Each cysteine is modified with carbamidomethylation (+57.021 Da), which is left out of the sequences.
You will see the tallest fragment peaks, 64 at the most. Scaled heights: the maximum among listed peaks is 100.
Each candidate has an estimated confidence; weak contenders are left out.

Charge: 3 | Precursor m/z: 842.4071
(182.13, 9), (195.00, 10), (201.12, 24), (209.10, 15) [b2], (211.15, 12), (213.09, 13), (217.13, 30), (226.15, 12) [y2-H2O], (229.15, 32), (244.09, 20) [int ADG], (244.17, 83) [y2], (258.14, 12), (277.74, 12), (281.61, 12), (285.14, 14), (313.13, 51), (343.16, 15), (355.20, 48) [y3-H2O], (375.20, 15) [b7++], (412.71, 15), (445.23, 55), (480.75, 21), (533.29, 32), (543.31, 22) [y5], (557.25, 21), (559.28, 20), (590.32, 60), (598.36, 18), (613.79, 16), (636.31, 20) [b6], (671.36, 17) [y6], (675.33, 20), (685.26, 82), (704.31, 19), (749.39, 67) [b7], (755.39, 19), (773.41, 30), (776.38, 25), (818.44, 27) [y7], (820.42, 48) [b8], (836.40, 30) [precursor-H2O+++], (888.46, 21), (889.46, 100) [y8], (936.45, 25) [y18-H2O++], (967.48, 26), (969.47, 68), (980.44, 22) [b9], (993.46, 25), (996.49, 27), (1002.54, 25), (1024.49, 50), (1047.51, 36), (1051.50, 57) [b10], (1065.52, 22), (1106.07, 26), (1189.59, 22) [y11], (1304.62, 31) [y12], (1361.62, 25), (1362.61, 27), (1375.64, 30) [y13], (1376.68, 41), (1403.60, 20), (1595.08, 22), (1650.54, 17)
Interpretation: AHVNVDIACAVADGENAFQGLEPK - 0.99
Error: -0.9 ppm
Backbone bonds with an ion: 14 of 23
Protein's organism: Homo sapiens

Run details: Sample organism: Homo sapiens. Conditions of this sample: run type: fraction series; strain: Hep3B; material: cells; health: hepatocellular carcinoma; method: Q Exactive, data-dependent LC-MS/MS; fraction: fraction 5. MS2 fragmentation method: HCD.